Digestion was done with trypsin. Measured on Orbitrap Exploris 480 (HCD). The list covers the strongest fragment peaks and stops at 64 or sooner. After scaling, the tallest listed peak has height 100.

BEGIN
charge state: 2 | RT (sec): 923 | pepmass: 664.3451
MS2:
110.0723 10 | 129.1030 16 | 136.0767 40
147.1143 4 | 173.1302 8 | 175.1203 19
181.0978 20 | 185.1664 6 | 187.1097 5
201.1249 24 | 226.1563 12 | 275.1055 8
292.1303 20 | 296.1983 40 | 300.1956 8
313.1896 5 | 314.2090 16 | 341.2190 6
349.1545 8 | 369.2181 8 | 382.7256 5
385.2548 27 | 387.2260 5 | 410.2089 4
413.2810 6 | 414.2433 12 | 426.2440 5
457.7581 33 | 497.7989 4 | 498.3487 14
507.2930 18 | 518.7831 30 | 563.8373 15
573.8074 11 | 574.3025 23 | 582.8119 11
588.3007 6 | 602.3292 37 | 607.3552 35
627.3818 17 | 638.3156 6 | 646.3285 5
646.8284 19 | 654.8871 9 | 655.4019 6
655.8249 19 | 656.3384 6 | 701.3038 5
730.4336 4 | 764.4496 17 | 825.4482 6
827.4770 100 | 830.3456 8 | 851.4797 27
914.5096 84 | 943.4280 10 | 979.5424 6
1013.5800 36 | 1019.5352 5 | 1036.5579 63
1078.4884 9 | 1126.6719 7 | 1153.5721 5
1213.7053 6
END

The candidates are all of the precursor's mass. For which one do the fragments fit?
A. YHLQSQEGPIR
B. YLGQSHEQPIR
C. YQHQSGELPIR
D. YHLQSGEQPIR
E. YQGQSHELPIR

Option E: YQGQSHELPIR.

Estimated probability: 0.99
What each peak is:
m/z 1036.5579: y9
m/z 136.0767: immonium Y
m/z 518.7831: y9++
m/z 385.2548: y3
m/z 851.4797: y7
m/z 574.3025: y10-NH3++
m/z 292.1303: b2
m/z 655.8249: parent-NH3++
m/z 175.1203: y1
m/z 764.4496: y6
m/z 627.3818: y5
m/z 498.3487: y4
m/z 582.8119: y10++
m/z 573.8074: y10-H2O++
m/z 943.4280: b8
m/z 110.0723: immonium H
m/z 830.3456: b7
m/z 275.1055: b2-NH3
m/z 349.1545: b3
m/z 979.5424: y8
m/z 426.2440: y7++
m/z 1019.5352: y9-NH3
m/z 1153.5721: b10
m/z 701.3038: b6
m/z 382.7256: y6++
Probable co-eluting peptide: ISIVSPKPQTTR/2 at m/z 663.90, with b2 201.1249, b3 314.2090, b4 413.2810, y5 602.3292, y7 827.4770, y8 914.5096, y9 1013.5800